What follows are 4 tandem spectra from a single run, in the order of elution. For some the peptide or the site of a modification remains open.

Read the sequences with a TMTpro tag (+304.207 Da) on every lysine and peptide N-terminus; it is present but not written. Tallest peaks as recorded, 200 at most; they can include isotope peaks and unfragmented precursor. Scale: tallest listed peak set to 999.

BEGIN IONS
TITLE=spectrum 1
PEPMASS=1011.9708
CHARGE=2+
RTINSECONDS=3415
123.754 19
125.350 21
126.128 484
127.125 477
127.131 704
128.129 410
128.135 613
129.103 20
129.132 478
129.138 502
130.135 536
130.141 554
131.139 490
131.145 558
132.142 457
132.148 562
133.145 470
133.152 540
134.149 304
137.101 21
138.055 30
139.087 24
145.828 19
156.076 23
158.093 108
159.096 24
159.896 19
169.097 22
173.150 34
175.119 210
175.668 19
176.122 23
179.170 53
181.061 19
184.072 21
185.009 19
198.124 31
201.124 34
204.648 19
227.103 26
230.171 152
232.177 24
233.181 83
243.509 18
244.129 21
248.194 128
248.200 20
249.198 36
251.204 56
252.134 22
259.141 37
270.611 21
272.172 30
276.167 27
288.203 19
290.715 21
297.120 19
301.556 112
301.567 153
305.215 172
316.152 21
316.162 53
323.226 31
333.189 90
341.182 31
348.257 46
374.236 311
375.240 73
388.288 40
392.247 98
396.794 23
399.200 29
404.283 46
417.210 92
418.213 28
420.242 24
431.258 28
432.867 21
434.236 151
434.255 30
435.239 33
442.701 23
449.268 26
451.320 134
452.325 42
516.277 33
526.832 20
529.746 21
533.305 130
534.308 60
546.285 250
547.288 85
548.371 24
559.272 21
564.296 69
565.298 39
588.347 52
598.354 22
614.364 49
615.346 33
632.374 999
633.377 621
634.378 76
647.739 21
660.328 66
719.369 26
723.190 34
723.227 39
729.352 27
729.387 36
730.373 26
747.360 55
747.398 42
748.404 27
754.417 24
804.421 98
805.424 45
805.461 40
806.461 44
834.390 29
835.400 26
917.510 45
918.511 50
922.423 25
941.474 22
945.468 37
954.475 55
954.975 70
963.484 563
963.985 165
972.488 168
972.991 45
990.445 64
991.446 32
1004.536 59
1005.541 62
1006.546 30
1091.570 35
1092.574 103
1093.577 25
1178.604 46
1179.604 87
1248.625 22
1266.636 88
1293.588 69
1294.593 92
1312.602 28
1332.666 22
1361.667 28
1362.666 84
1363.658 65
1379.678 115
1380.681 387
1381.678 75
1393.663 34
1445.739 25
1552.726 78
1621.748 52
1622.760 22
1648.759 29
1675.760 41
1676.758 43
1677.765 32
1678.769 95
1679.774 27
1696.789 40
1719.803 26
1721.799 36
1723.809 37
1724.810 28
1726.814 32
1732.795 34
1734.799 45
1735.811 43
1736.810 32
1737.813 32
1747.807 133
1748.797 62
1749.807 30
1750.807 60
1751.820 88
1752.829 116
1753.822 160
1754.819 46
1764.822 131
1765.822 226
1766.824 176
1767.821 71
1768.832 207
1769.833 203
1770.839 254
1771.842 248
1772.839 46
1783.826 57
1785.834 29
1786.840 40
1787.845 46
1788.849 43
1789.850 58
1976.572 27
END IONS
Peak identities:
| m/z | ion |
|---|---|
| 175.119 | y1 |
| 276.167 | y2 |
| 333.189 | y3 |
| 434.236 | y4 |
| 533.305 | y5 |
| 632.374 | y6 |
| 747.398 | y7 |
| 804.421 | y8 |
| 917.510 | y9 |
| 1004.536 | y10 |
| 1091.570 | y11 |
| 546.285 | y11(2+) |
| 1178.604 | y12 |
| 392.247 | b1 |
| 449.268 | b2 |
| 564.296 | b3 |
| 158.093 | y1-NH3 |
| 259.141 | y2-NH3 |
| 316.162 | y3-NH3 |
| 417.210 | y4-NH3 |
| 516.277 | y5-NH3 |
| 614.364 | y6-H2O |
| 615.346 | y6-NH3 |
| 729.387 | y7-H2O |
| 730.373 | y7-NH3 |
| 1361.667 | y14-H3PO4 |
| 431.258 | b2-H2O |
| 660.328 | b4-H2O |
| 747.360 | b5-H3PO4 |
| 834.390 | b6-H3PO4 |
| 1293.588 | b11-H3PO4 |
| 305.215 | cleaved tag |
| 126.128 | reporter ion |
| 127.125 | reporter ion |
| 127.131 | reporter ion |
| 128.129 | reporter ion |
| 128.135 | reporter ion |
| 129.132 | reporter ion |
| 129.138 | reporter ion |
| 130.135 | reporter ion |
| 130.141 | reporter ion |
| 131.139 | reporter ion |
| 131.145 | reporter ion |
| 132.142 | reporter ion |
| 132.148 | reporter ion |
| 133.145 | reporter ion |
| 133.152 | reporter ion |
| 134.149 | reporter ion |
| 159.096 | y1-NH3 M+1 |
| 176.122 | y1 M+1 |
| 418.213 | y4-NH3 M+1 |
| 435.239 | y4 M+1 |
| 534.308 | y5 M+1 |
| 565.298 | b3 M+1 |
| 633.377 | y6 M+1 |
| 634.378 | y6 M+2 |
| 748.404 | y7 M+1 |
| 805.424 | y8 M+1 |
| 835.400 | b6-H3PO4 M+1 |
| 918.511 | y9 M+1 |
| 1005.541 | y10 M+1 |
| 1006.546 | y10 M+2 |
| 1294.593 | b11-H3PO4 M+1 |
Plausible peptides:
  SGDNS(ph)SSSLGDVVTGTR	medium, 65%
  S(ph)GDNSSSSLGDVVTGTR	very low, 35%
Positional isomers that this scan does not fully resolve.
Neutral mass: 2021.927 Da

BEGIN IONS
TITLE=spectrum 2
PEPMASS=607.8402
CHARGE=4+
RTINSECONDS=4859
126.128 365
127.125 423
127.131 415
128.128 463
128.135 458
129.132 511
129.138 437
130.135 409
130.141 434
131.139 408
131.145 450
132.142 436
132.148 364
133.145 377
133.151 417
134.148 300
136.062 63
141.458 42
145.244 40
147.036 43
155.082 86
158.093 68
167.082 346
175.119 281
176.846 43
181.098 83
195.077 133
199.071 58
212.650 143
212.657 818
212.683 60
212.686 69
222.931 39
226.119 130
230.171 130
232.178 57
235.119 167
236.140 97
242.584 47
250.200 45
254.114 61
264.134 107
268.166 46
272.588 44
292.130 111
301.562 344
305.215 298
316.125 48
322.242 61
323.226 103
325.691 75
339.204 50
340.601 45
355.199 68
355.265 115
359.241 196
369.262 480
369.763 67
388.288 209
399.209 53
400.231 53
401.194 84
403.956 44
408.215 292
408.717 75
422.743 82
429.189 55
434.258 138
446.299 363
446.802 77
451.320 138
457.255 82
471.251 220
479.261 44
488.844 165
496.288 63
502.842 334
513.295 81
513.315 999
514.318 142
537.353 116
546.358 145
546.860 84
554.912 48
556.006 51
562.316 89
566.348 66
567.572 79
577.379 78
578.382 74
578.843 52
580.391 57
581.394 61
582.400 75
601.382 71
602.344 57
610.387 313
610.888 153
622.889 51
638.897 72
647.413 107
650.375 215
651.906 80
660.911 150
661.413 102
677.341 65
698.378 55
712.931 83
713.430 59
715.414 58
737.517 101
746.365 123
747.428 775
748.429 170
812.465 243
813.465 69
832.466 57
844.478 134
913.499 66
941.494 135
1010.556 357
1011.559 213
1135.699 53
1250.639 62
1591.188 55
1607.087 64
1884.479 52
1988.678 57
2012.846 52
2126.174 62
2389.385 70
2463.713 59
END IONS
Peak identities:
| m/z | ion |
|---|---|
| 175.119 | y1 |
| 513.315 | y4 |
| 650.375 | y5 |
| 325.691 | y5(2+) |
| 747.428 | y6 |
| 844.478 | y7 |
| 422.743 | y7(2+) |
| 737.517 | b1 |
| 369.262 | b1(2+) |
| 446.299 | b3(2+) |
| 502.842 | b4(2+) |
| 546.358 | b5(2+) |
| 610.387 | b6(2+) |
| 660.911 | b7(2+) |
| 158.093 | y1-NH3 |
| 496.288 | y4-NH3 |
| 913.499 | y8-H3PO4 |
| 457.255 | y8-H3PO4(2+) |
| 1010.556 | y9-H3PO4 |
| 537.353 | b5-H2O(2+) |
| 601.382 | b6-H2O(2+) |
| 651.906 | b7-H2O(2+) |
| 268.166 | PGL internal |
| 339.204 | PQL internal |
| 355.199 | PGLS internal |
| 305.215 | cleaved tag |
| 126.128 | reporter ion |
| 127.125 | reporter ion |
| 127.131 | reporter ion |
| 128.128 | reporter ion |
| 128.135 | reporter ion |
| 129.132 | reporter ion |
| 129.138 | reporter ion |
| 130.135 | reporter ion |
| 130.141 | reporter ion |
| 131.139 | reporter ion |
| 131.145 | reporter ion |
| 132.142 | reporter ion |
| 132.148 | reporter ion |
| 133.145 | reporter ion |
| 133.151 | reporter ion |
| 134.148 | reporter ion |
| 369.763 | b1(2+) M+1 |
| 446.802 | b3(2+) M+1 |
| 514.318 | y4 M+1 |
| 546.860 | b5(2+) M+1 |
| 610.888 | b6(2+) M+1 |
| 661.413 | b7(2+) M+1 |
| 748.429 | y6 M+1 |
| 1011.559 | y9-H3PO4 M+1 |
Plausible peptides:
  KPGLSQTPS(ph)PPHPQLR	high, 99%
Formula: C93[13C]14H177N26[15N]4O31P; Calculated monoisotopic mass: 2427.3285 Da; Bonds covered: 11 of 15; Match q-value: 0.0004; Neutral mass: 2427.332 Da

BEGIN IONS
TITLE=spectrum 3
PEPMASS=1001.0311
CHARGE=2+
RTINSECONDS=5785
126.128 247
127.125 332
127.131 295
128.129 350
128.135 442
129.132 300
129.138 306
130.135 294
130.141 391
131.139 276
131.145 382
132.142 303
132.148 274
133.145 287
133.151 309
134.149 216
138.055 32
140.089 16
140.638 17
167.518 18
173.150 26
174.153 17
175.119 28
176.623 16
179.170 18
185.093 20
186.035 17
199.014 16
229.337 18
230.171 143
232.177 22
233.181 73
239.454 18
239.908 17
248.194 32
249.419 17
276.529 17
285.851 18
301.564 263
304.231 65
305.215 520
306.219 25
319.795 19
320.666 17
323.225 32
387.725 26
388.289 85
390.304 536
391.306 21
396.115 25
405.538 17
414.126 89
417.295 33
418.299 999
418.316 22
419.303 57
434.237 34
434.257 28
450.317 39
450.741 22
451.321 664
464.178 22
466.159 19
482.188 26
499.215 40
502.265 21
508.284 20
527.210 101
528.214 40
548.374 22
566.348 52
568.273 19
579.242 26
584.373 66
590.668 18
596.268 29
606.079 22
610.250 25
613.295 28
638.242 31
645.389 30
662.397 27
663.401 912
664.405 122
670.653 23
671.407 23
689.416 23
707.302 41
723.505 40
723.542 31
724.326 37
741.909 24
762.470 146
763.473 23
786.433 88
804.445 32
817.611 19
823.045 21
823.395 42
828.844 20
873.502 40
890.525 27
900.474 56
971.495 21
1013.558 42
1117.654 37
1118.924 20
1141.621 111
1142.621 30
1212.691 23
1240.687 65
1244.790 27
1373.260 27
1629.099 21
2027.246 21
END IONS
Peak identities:
| m/z | ion |
|---|---|
| 451.321 | y1 |
| 566.348 | y2 |
| 663.401 | y3 |
| 762.470 | y4 |
| 890.525 | y5 |
| 1117.654 | y7 |
| 418.299 | b1 |
| 645.389 | y3-H2O |
| 873.502 | y5-NH3 |
| 584.373 | b3-H3PO4 |
| 671.407 | b4-H3PO4 |
| 786.433 | b5-H3PO4 |
| 900.474 | b6-H3PO4 |
| 1013.558 | b7-H3PO4 |
| 1141.621 | b8-H3PO4 |
| 1240.687 | b9-H3PO4 |
| 390.304 | a1 |
| 305.215 | cleaved tag |
| 126.128 | reporter ion |
| 127.125 | reporter ion |
| 127.131 | reporter ion |
| 128.129 | reporter ion |
| 128.135 | reporter ion |
| 129.132 | reporter ion |
| 129.138 | reporter ion |
| 130.135 | reporter ion |
| 130.141 | reporter ion |
| 131.139 | reporter ion |
| 131.145 | reporter ion |
| 132.142 | reporter ion |
| 132.148 | reporter ion |
| 133.145 | reporter ion |
| 133.151 | reporter ion |
| 134.149 | reporter ion |
| 306.219 | cleaved tag M+1 |
| 391.306 | a1 M+1 |
| 419.303 | b1 M+1 |
| 664.405 | y3 M+1 |
| 763.473 | y4 M+1 |
| 1142.621 | b8-H3PO4 M+1 |
Plausible peptides:
  LPS(ph)SDNLQVPDK	medium, 65%
  LPSS(ph)DNLQVPDK	very low, 35%
Positional isomers that this scan does not fully resolve.
Neutral mass: 2000.048 Da

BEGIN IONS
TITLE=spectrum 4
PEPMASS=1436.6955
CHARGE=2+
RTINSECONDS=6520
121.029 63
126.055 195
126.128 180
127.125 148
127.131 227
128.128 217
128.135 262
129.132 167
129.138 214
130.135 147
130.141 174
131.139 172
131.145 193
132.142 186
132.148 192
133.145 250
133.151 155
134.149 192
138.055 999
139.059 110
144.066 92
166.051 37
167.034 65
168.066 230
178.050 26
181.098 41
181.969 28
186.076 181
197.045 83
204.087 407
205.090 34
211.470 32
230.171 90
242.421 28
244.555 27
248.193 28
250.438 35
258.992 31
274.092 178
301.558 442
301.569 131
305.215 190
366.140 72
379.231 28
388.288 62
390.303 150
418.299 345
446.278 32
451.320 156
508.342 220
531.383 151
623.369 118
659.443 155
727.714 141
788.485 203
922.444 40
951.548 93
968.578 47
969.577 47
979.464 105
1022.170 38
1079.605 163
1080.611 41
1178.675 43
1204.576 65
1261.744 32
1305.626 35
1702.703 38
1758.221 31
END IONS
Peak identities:
| m/z | ion |
|---|---|
| 451.320 | y1 |
| 508.342 | y2 |
| 623.369 | y3 |
| 418.299 | b1 |
| 531.383 | b2 |
| 659.443 | b3 |
| 788.485 | b4 |
| 951.548 | b5 |
| 1079.605 | b6 |
| 1178.675 | b7 |
| 922.444 | y6-H3PO4 |
| 979.464 | y7-H3PO4 |
| 1204.576 | y9-H3PO4 |
| 1305.626 | y10-H3PO4 |
| 390.303 | a1 |
| 305.215 | cleaved tag |
| 126.128 | reporter ion |
| 127.125 | reporter ion |
| 127.131 | reporter ion |
| 128.128 | reporter ion |
| 128.135 | reporter ion |
| 129.132 | reporter ion |
| 129.138 | reporter ion |
| 130.135 | reporter ion |
| 130.141 | reporter ion |
| 131.139 | reporter ion |
| 131.145 | reporter ion |
| 132.142 | reporter ion |
| 132.148 | reporter ion |
| 133.145 | reporter ion |
| 133.151 | reporter ion |
| 134.149 | reporter ion |
| 1080.611 | b6 M+1 |
Plausible peptides:
  ILQEYQVQYTPQGDS(ph)DDGK	high, 99%
Formula: C110[13C]14H193N26[15N]4O45P; Calculated monoisotopic mass: 2871.3825 Da; Bonds covered: 10 of 18; Neutral mass: 2871.376 Da

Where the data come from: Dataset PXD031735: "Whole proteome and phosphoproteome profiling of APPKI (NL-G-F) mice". The sample under study is from Mus musculus. The sample: material: brain. The proteins were cleaved with trypsin. Mass spectrometer Q Exactive HF, fragmentation HCD.